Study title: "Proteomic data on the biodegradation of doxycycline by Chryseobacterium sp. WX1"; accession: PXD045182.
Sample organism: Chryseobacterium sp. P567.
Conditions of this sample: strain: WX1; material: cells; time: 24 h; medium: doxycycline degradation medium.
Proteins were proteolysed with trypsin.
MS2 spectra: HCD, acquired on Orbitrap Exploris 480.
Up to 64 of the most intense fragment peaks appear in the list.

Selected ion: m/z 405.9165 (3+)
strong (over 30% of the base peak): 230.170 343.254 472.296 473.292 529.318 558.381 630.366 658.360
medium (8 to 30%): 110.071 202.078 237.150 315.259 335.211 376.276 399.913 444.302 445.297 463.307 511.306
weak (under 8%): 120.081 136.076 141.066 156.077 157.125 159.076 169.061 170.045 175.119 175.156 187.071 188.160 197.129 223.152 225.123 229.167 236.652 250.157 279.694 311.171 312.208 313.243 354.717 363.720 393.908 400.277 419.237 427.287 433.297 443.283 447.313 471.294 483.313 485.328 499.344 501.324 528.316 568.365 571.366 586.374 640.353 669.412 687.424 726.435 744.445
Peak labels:
376.276  y1 +K(tmt)
445.297  y2 +S(-h2o)
223.152  y2²⁺
558.381  y3 +L
279.694  y3²⁺
687.424  y4 +E
744.445  y5 +G
343.254  b1 +(tmt)-I
472.296  b2 +E
529.318  b3 +G
658.360  b4 +E
427.287  y2-H2O
669.412  y4-H2O
335.211  y4-H2O²⁺
726.435  y5-H2O
363.720  y5-H2O²⁺
511.306  b3-H2O
640.353  b4-H2O
315.259  a1
444.302  a2
501.324  a3
630.366  a4
399.913  precursor-H2O³⁺
159.076  EG-CO internal
169.061  EG-H2O internal
187.071  EG internal
230.170  tag ion
Putative peptide: (tmt)-IEGELS(-h2o)K(tmt)
Confidence in the match: 90%
Molecular formula: C49[13C]8H96N10[15N]2O16
Monoisotopic mass: 1214.7276 Da
Intensity explained: 68%
Bonds covered: 6 of 6
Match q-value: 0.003
Residues whose order the peaks leave open: none